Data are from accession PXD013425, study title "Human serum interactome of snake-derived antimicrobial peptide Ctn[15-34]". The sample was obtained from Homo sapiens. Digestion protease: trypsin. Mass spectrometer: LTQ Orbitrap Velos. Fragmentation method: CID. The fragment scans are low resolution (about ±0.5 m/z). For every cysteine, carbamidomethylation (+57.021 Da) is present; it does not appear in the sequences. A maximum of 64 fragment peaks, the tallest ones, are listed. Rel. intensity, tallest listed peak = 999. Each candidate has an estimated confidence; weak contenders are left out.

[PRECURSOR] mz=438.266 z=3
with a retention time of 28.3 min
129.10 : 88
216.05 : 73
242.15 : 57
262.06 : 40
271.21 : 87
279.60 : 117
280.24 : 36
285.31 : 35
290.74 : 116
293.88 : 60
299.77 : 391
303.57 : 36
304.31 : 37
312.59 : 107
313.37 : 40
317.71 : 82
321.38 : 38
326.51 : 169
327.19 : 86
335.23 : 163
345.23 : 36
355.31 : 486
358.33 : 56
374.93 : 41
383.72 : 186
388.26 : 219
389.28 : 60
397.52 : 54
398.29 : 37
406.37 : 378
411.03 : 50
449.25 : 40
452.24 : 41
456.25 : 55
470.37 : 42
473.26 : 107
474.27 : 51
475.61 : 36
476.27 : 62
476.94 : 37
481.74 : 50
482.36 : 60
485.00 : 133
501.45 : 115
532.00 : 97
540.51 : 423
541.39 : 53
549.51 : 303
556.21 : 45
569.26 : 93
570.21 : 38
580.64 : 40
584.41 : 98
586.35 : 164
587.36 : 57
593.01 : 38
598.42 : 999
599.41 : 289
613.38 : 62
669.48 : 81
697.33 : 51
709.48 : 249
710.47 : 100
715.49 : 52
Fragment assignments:
129.10 y1-H2O
216.05 b2
299.77 y5++
327.19 b3-H2O
345.23 b3
355.31 y6-H2O++
358.33 b6++
388.26 y3
389.28 y3 isotope
456.25 b4-NH3
473.26 b4
485.00 y8++
501.45 y4
540.51 y9-H2O++
549.51 y9++
586.35 b5
587.36 b5 isotope
598.42 y5
599.41 y5 isotope
613.38 y10++
697.33 b6-H2O
709.48 y6-H2O
710.47 y6-H2O isotope
715.49 b6
Suggested sequence: SKEQLT(+27.99)PLIKK
Confidence in the match: very likely
PTMs: formylation on T6 | Intensity explained: 61% | Cleavages seen: 8 of 10 | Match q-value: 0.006 | Source protein: Apolipoprotein A-II (APOA2, P02652) | Residues: 68-78 | Taxon: Homo sapiens | Measured neutral mass: 1311.776 Da | Order not shown by the fragments: I9-K11